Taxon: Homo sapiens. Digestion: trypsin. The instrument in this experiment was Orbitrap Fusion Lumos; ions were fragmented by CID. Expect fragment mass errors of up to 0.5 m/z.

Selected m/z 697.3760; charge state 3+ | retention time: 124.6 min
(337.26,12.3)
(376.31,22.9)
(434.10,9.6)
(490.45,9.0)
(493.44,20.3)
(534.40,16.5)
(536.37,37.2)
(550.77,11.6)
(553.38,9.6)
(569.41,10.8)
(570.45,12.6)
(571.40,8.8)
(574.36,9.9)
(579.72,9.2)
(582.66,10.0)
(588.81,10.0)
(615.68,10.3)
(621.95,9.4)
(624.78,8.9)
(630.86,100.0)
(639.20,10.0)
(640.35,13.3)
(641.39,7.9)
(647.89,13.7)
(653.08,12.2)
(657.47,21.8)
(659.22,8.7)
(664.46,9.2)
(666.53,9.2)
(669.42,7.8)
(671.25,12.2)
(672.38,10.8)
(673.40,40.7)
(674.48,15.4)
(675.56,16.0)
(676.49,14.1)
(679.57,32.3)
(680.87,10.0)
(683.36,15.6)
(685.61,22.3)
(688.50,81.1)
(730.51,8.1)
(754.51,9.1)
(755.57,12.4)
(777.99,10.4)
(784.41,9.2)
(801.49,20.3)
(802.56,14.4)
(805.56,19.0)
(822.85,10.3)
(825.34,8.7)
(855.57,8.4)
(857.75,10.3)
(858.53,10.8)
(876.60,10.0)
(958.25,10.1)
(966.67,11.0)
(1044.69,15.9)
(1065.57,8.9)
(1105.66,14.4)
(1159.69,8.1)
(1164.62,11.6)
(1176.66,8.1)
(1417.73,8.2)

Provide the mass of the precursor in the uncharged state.
(m/z − 1.00728) × 3 = 2089.106 Da.

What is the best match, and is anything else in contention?
(+229.16)-FISDIANDALQHC(+57.02)K(+229.16), 0.99

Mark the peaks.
{"y3": 673.40, "y2": 536.37, "y1": 376.31, "y6++": 493.44, "y4": 801.49, "b5": 805.56, "y3 isotope": 674.48, "b8": 1105.66, "y3++": 337.26, "y7++": 550.77, "b12++": 777.99, "y13++ or b13++": 857.75, "b9++": 588.81, "b6": 876.60, "b8++": 553.38, "a4": 664.46, "y4-NH3": 784.41, "b2": 490.45, "b11": 1417.73, "b9": 1176.66}

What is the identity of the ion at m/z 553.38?
The ion b8++ accounts for m/z 553.38: the first 8 residues (FISDIAND), charge 2+.